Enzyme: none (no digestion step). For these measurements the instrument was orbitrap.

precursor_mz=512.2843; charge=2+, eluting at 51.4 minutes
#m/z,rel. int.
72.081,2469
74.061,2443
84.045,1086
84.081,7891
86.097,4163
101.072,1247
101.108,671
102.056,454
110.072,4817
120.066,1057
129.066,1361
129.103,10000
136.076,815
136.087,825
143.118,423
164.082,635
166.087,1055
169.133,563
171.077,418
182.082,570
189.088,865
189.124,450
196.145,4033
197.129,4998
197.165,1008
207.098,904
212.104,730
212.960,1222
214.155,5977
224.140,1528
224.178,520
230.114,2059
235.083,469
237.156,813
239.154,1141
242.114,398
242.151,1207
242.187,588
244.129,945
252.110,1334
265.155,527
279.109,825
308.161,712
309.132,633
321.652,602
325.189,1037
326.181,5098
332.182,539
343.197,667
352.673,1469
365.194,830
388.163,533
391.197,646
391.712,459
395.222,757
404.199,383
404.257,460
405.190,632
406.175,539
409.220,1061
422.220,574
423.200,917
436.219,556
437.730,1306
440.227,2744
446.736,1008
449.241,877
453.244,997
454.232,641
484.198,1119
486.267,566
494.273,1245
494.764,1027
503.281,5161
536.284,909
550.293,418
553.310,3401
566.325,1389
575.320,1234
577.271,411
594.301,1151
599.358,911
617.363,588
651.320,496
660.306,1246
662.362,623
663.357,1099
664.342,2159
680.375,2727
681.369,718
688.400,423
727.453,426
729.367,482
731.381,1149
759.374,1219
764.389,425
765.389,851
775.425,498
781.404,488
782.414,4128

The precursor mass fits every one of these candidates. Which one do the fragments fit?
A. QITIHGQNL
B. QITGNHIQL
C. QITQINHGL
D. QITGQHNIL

The answer is C, QITQINHGL. The counts of b and y ions that match are 6 for A, 7 for B, 10 for C and 6 for D.

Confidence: very high
Peak assignments:
| m/z | ion |
|---|---|
| 214.155 | a2 |
| 503.281 | p-H2O++ |
| 326.181 | y3 |
| 110.072 | imm(H) |
| 86.097 | imm(L/I) |
| 782.414 | y7 |
| 553.310 | y5 |
| 440.227 | y4 |
| 680.375 | b6-H2O |
| 74.061 | imm(T) |
| 664.342 | y6-NH3 |
| 230.114 | internal TQ |
| 224.140 | b2-H2O |
| 566.325 | b5-H2O |
| 252.110 | internal NH |
| 437.730 | b8-H2O++ |
| 101.072 | a1 |
| 242.151 | b2 |
| 84.045 | imm(Q-NH3) |
| 409.220 | b7-H2O++ |
| 325.189 | b3-H2O |
| 446.736 | b8++ |
| 453.244 | b4-H2O |
| 423.200 | y4-NH3 |
| 536.284 | y5-NH3 |
| 765.389 | y7-NH3 |
| 365.194 | internal INH |
| 212.104 | y4-NH3++ |
| 681.369 | y6 |
| 343.197 | b3 |
| 454.232 | b4-NH3 |
| 309.132 | internal NHG |
| 391.712 | y7++ |
| 189.124 | y2 |